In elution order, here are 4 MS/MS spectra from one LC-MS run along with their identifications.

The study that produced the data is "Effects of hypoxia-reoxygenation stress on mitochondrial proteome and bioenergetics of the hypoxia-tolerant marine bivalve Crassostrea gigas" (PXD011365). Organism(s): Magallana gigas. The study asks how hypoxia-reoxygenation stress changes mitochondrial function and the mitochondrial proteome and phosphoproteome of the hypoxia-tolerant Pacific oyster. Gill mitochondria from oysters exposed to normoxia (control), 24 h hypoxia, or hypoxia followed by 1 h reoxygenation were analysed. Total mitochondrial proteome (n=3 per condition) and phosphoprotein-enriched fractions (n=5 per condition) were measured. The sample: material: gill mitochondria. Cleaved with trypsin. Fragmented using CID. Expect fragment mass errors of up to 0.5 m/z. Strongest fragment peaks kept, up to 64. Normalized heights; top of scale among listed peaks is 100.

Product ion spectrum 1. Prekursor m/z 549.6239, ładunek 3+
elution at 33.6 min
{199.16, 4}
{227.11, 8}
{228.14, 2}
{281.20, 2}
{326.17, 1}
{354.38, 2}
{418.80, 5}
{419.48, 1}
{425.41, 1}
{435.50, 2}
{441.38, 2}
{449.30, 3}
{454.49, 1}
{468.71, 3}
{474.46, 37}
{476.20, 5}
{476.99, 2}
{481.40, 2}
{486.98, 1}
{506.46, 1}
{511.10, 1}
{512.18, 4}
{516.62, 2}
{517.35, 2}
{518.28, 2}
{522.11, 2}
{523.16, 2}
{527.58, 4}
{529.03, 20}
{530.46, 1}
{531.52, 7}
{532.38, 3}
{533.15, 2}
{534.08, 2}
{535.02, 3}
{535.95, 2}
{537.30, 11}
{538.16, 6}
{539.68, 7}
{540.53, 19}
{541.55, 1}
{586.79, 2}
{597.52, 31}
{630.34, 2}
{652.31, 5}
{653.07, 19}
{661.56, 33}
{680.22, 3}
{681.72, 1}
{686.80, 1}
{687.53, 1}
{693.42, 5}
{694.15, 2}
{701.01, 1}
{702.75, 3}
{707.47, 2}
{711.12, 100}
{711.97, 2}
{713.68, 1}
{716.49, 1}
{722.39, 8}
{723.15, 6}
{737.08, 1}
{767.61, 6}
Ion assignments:
y7^2+: 418.80
y8^2+ +D: 476.20
y9^2+ +Q: 540.53
y10^2+ +N: 597.52
y11^2+ +Q: 661.56
y12^2+ +V: 711.12
y12^3+: 474.46
y13^2+ +L: 767.61
b2 +LL: 227.11
a2: 199.16
Sequences that fit:
1) LLVQNQDEM(diox)LKAGR, probability 85%
Measured neutral mass: 1645.850 Da

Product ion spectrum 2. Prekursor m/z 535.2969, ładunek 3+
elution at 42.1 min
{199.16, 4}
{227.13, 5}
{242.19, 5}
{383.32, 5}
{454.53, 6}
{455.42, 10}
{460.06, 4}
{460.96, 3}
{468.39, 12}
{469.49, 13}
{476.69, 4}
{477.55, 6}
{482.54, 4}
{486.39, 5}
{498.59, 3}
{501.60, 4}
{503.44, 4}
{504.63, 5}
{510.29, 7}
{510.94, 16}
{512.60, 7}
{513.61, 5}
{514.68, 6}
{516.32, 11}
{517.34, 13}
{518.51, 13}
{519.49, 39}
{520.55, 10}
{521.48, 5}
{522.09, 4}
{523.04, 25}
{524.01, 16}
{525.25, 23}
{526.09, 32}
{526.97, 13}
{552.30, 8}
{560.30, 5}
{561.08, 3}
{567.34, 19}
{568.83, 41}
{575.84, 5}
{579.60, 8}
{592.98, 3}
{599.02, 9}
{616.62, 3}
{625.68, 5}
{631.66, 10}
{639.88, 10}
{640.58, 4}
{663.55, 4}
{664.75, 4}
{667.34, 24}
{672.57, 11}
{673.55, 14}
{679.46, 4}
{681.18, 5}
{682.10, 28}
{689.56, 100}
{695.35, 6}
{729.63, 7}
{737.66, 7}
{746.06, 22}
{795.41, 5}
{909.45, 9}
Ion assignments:
y4: 552.30
y5 +D: 667.34
y6 +Q: 795.41
y7 +N: 909.45
y7^2+: 455.42
y8^2+ +Q: 519.49
y9^2+ +V: 568.83
y11^2+ +LL: 682.10
y12^2+ +K: 746.06
b4: 468.39
b5 +V: 567.34
b8^2+ +QNQ: 469.49
b12^2+: 729.63
Sequences that fit:
1) IKLLVQNQDEM(diox)LK, probability 85%
Measured neutral mass: 1602.869 Da

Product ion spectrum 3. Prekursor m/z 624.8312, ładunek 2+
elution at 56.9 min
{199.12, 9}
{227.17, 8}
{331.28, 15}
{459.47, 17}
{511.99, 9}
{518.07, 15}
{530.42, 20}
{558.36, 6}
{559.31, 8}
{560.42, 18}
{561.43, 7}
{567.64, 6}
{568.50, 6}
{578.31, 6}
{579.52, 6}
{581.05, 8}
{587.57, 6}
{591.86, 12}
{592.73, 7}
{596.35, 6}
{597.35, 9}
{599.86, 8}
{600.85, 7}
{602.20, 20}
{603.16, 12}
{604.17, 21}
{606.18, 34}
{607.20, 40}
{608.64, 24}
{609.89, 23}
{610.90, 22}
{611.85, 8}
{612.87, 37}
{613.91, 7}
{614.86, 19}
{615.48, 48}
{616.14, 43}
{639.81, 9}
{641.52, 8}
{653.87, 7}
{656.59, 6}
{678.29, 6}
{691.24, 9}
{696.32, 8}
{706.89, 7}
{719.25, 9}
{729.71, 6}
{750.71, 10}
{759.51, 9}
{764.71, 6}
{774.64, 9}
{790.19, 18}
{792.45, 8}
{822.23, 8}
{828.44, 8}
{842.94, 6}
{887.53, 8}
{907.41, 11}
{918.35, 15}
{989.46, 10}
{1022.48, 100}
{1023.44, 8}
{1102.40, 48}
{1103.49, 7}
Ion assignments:
y3 +ALK: 331.28
y4 +Q: 459.47
y5 +A: 530.42
y7 +M(diox)V: 792.45
y8 +D: 907.41
y9 +D: 1022.48
y9^2+: 511.99
b2 +LI: 227.17
b6: 719.25
b7 +A: 790.19
b8 +Q: 918.35
b9 +A: 989.46
b10 +L: 1102.40
b5-H2O: 602.20
a2: 199.12
p-H2O^2+: 615.48
y9 13C: 1023.44
b10 13C: 1103.49
Sequences that fit:
1) LIDDM(diox)VAQALK, probability 90%
Measured neutral mass: 1247.648 Da

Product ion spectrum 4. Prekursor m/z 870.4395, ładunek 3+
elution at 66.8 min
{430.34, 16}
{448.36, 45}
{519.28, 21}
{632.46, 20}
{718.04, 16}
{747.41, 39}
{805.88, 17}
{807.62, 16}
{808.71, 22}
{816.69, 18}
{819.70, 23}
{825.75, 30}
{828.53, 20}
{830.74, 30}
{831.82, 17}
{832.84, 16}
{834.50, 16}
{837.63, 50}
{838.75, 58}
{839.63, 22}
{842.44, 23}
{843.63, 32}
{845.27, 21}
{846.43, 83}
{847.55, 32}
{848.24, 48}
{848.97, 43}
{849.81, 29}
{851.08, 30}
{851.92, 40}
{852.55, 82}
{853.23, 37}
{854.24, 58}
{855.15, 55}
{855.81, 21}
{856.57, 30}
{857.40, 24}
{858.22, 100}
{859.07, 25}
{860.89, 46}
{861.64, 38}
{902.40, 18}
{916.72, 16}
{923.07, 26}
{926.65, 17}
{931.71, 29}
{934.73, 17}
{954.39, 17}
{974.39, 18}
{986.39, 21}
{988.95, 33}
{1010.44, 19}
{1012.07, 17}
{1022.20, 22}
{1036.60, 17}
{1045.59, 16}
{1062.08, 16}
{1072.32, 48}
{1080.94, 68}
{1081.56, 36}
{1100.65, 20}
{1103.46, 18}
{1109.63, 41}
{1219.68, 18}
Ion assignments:
y4: 448.36
y5 +A: 519.28
y6 +L: 632.46
y7 +D: 747.41
y8 +V: 846.43
y19^2+: 1010.44
b14^2+: 718.04
b16^2+ +TN: 825.75
b18^2+ +LV: 931.71
b19^2+ +D: 988.95
b20^2+ +L: 1045.59
b21^2+ +A: 1080.94
b22^2+ +G: 1109.63
y4-H2O: 430.34
y8-H2O: 828.53
b20-H2O^2+: 1036.60
y8 13C: 847.55
Sequences that fit:
1) FQNAAGEDTTKTAVTNLVDLAGSER with an M+1 precursor, probability 85%
Measured neutral mass: 2608.297 Da (M+1 peak)